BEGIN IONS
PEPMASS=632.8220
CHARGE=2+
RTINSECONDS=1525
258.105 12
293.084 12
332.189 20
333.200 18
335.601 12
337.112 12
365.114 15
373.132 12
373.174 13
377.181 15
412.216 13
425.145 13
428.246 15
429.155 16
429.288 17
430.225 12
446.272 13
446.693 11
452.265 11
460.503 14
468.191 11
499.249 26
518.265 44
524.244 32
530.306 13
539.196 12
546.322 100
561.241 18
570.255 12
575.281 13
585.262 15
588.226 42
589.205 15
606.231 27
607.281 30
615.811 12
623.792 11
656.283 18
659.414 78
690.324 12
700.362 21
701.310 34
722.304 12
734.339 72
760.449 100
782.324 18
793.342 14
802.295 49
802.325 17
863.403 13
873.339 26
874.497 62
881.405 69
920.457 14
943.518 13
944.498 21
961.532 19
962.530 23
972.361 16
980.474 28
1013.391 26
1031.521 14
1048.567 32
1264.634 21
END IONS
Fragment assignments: y3 332.189; b4-H2O 373.132; y4-NH3 428.246; internal NTIT 430.225; y5 546.322; b6-H2O 588.226; b6-NH3 589.205; b6 606.231; y6 659.414; b7-H2O 701.310; y7 760.449; y8 874.497; y9-H2O 943.518; y9-NH3 944.498; y9 961.532; y9 M+1 962.530; y10-NH3 1031.521; y10 1048.567; parent 1264.634
Best candidate: DTSSNTITLQGK (confidence 0.99)
Modified residues: none
Chemical formula: C51H89N15O22
Intensity explained: 43%
Bond coverage: 7 of 11
Precursor neutral mass: 1263.629 Da

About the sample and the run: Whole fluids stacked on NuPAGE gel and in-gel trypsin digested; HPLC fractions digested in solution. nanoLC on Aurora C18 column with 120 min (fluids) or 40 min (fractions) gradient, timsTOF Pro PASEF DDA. Protease: trypsin. These spectra were measured on timsTOF Pro.